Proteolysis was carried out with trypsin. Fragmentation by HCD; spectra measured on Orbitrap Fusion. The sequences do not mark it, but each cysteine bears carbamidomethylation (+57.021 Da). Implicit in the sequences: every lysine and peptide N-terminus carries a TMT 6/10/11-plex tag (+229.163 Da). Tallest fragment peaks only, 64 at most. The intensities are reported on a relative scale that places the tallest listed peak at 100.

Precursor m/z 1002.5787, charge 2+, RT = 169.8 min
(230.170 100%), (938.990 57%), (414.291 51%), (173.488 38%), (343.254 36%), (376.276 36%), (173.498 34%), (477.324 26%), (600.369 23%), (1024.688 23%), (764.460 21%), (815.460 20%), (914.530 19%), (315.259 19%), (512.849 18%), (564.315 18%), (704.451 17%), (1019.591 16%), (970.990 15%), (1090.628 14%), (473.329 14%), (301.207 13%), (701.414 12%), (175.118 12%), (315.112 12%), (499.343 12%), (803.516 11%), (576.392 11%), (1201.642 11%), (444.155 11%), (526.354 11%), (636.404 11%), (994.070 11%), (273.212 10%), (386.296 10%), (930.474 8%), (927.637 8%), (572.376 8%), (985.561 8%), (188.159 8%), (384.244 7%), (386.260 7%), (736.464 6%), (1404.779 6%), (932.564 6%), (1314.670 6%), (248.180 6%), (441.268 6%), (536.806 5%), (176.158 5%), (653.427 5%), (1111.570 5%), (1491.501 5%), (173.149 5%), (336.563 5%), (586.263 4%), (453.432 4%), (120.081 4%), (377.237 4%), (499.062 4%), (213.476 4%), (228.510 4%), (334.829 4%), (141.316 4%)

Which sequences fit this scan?
LAWTNVASEVQVTK (0.99)

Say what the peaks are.
230.170 (whole tag), 414.291 (b(2)), 343.254 (b(1)), 376.276 (y(1)), 477.324 (y(2)), 600.369 (b(3)), 815.460 (b(5)), 914.530 (b(6)), 315.259 (a(1)), 704.451 (y(4)), 1019.591 (y(7)), 1090.628 (y(8)), 701.414 (b(4)), 803.516 (y(5)), 576.392 (y(3)), 1201.642 (b(9)), 994.070 (precursor-NH3++), 386.296 (a(2)), 572.376 (a(3)), 985.561 (b(7)), 1404.779 (y(11)), 932.564 (y(6))

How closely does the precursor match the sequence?
The deviation from the calculated m/z of 1002.5801 is -1.4 ppm.